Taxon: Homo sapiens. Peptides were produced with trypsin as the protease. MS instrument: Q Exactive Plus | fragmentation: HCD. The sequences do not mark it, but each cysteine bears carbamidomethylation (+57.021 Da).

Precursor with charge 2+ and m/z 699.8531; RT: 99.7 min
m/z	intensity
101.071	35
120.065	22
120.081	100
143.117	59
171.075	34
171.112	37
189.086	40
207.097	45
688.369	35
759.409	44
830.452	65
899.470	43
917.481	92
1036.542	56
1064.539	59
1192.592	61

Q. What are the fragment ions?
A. y1 +T at 120.065, y2 +S at 207.097, b6 at 688.369, b7 +A at 759.409, b8 +A at 830.452, b9 +S at 917.481, b10 +F at 1064.539, b11 +Q at 1192.592, y2-H2O at 189.086, b9-H2O at 899.470, int. VA-CO at 143.117, int. VA at 171.112, imm Q at 101.071, imm F at 120.081

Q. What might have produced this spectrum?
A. SRPFTVAASFQST (prob. 99%)

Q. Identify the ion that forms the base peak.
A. m/z: 120.081 | Ion: imm F | Description: the immonium ion of phenylalanine

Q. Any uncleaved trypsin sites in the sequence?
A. There are none.

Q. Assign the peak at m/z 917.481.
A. m/z 917.481 represents b9, namely the first 9 residues (SRPFTVAAS), charge 1+.